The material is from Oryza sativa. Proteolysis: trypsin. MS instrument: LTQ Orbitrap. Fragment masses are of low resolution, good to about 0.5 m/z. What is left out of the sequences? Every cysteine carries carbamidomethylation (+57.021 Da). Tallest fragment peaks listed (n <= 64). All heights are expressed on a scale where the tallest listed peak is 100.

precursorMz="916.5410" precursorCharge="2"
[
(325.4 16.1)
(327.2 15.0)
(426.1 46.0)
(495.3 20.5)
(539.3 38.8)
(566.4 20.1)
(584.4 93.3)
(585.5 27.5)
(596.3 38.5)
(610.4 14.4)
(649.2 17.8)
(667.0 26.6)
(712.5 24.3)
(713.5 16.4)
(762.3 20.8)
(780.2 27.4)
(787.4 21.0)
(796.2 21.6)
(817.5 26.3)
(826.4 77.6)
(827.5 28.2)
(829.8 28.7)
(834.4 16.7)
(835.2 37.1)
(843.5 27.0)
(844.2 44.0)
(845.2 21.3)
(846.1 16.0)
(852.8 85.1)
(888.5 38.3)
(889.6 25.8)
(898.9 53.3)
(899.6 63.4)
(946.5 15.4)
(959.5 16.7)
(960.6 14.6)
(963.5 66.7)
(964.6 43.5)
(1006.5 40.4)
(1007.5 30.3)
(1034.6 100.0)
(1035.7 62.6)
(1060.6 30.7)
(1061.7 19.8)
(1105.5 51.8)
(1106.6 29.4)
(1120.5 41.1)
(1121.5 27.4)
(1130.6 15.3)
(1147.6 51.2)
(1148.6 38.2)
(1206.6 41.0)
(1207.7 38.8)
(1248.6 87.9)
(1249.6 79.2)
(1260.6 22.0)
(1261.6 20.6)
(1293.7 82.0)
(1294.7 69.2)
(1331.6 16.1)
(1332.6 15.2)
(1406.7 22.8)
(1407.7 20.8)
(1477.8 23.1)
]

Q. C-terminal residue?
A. Residue: lysine (K).

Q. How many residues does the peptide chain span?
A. Number of residues: 18.

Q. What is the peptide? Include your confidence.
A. AAVLALSTAAHNKPNLIK
Confidence in the match: firm, 99%

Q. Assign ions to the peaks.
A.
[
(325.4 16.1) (?)
(327.2 15.0) (a4)
(426.1 46.0) (b5)
(495.3 20.5) (?)
(539.3 38.8) (b6)
(566.4 20.1) (?)
(584.4 93.3) (y5)
(585.5 27.5) (y5 M+1)
(596.3 38.5) (?)
(610.4 14.4) (?)
(649.2 17.8) (?)
(667.0 26.6) (?)
(712.5 24.3) (y6)
(713.5 16.4) (?)
(762.3 20.8) (?)
(780.2 27.4) (?)
(787.4 21.0) (?)
(796.2 21.6) (y15++)
(817.5 26.3) (?)
(826.4 77.6) (y7)
(827.5 28.2) (y7 M+1)
(829.8 28.7) (?)
(834.4 16.7) (?)
(835.2 37.1) (?)
(843.5 27.0) (b17++)
(844.2 44.0) (?)
(845.2 21.3) (?)
(846.1 16.0) (?)
(852.8 85.1) (?)
(888.5 38.3) (?)
(889.6 25.8) (?)
(898.9 53.3) (?)
(899.6 63.4) (?)
(946.5 15.4) (y8-NH3)
(959.5 16.7) (?)
(960.6 14.6) (?)
(963.5 66.7) (y8)
(964.6 43.5) (y8 M+1)
(1006.5 40.4) (b11)
(1007.5 30.3) (b11 M+1)
(1034.6 100.0) (y9)
(1035.7 62.6) (y9 M+1)
(1060.6 30.7) (?)
(1061.7 19.8) (?)
(1105.5 51.8) (y10)
(1106.6 29.4) (y10 M+1)
(1120.5 41.1) (b12)
(1121.5 27.4) (b12 M+1)
(1130.6 15.3) (?)
(1147.6 51.2) (?)
(1148.6 38.2) (?)
(1206.6 41.0) (y11)
(1207.7 38.8) (y11 M+1)
(1248.6 87.9) (b13)
(1249.6 79.2) (b13 M+1)
(1260.6 22.0) (?)
(1261.6 20.6) (?)
(1293.7 82.0) (y12)
(1294.7 69.2) (y12 M+1)
(1331.6 16.1) (?)
(1332.6 15.2) (?)
(1406.7 22.8) (y13)
(1407.7 20.8) (y13 M+1)
(1477.8 23.1) (y14)
]

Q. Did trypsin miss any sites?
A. Count: 0.

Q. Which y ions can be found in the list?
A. y5, y6, y7, y8, y9, y10, y11, y12, y13, y14 and y15.